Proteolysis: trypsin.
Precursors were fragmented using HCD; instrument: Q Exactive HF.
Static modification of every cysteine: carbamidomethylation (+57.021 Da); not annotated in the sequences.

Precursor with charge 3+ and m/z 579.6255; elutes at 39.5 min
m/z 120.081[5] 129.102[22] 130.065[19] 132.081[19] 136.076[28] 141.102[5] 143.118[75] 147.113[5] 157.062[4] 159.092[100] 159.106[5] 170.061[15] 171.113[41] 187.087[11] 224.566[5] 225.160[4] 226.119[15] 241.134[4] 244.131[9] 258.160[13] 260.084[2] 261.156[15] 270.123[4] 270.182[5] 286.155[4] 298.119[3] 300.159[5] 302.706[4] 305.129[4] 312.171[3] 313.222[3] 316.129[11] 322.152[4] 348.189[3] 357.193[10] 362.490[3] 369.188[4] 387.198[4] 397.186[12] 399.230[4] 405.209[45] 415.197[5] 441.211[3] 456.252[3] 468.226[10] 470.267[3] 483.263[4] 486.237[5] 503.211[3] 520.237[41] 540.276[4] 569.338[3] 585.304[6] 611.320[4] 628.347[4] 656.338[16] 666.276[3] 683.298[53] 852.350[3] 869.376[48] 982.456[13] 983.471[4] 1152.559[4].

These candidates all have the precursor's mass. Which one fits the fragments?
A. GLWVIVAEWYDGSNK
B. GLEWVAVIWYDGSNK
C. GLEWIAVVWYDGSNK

B, namely GLEWVAVIWYDGSNK.

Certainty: confident
Annotation:
ion	m/z
y1-18	129.102
Y immonium	136.076
a2	143.118
y1	147.113
W immonium	159.092
b2	171.113
y2-17	244.131
int WV-28	258.160
y2	261.156
int VAV	270.182
int WV	286.155
int EW-18	298.119
b3	300.159
int EW	316.129
y3	348.189
int WVA	357.193
y4-18	387.198
int EWV-18	397.186
y4	405.209
int EWV	415.197
b4-18	468.226
b4	486.237
y5-17	503.211
y5	520.237
b5	585.304
a6	628.347
b6	656.338
y6-17	666.276
y6	683.298
y7-17	852.350
y7	869.376
y8	982.456
y10	1152.559